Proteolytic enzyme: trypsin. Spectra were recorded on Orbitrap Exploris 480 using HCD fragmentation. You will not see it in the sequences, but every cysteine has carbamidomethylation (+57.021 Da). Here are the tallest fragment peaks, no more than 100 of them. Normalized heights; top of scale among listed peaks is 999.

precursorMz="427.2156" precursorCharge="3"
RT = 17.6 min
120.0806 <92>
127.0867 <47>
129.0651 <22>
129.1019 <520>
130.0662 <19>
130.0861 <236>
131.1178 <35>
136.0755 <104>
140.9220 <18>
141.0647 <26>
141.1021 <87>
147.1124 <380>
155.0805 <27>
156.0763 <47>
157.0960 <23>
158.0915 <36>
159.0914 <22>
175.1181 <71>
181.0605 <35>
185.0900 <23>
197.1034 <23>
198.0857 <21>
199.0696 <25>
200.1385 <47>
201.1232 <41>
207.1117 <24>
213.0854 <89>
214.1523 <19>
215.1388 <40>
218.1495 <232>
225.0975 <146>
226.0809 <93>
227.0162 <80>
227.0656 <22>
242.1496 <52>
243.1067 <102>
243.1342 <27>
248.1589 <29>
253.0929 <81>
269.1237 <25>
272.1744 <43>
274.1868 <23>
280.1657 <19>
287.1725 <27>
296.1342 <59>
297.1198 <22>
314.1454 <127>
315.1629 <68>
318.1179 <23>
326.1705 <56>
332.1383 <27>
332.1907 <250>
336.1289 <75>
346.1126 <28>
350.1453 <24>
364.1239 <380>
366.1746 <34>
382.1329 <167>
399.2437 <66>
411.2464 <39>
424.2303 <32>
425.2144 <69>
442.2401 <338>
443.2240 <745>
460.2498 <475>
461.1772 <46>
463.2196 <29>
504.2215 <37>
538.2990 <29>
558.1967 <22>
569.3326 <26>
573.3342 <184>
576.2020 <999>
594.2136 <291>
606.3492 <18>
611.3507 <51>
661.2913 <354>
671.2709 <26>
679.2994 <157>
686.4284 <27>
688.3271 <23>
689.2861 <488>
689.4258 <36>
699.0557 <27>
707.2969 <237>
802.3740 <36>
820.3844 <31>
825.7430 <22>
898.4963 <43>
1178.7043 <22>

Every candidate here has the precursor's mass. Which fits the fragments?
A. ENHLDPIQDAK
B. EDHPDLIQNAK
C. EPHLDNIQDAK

Option B. Matched fragment ions of the b and y series: 2 for A, 11 for B and 2 for C.

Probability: 99%
Identified fragments: 129.1019 = y1-H2O, 130.0861 = y1-NH3, 147.1124 = y1, 185.0900 = internal-PD-CO, 200.1385 = y2-H2O, 201.1232 = y2-NH3, 213.0854 = internal-PD, 214.1523 = internal-IQ-CO, 218.1495 = y2, 225.0975 = internal-DH-CO, 227.0656 = b2-H2O, 242.1496 = internal-IQ, 243.1067 = internal-QN, 253.0929 = internal-DH, 287.1725 = y5²⁺, 314.1454 = internal-QNA, 315.1629 = y3-NH3, 326.1705 = internal-PDL, 332.1907 = y3, 350.1453 = internal-DHP, 364.1239 = b3-H2O, 382.1329 = b3, 442.2401 = y4-H2O, 443.2240 = y4-NH3, 460.2498 = y4, 461.1772 = b4-H2O, 573.3342 = y5, 576.2020 = b5-H2O, 594.2136 = b5, 679.2994 = a6, 689.2861 = b6-H2O, 707.2969 = b6, 802.3740 = b7-H2O, 820.3844 = b7, 898.4963 = y8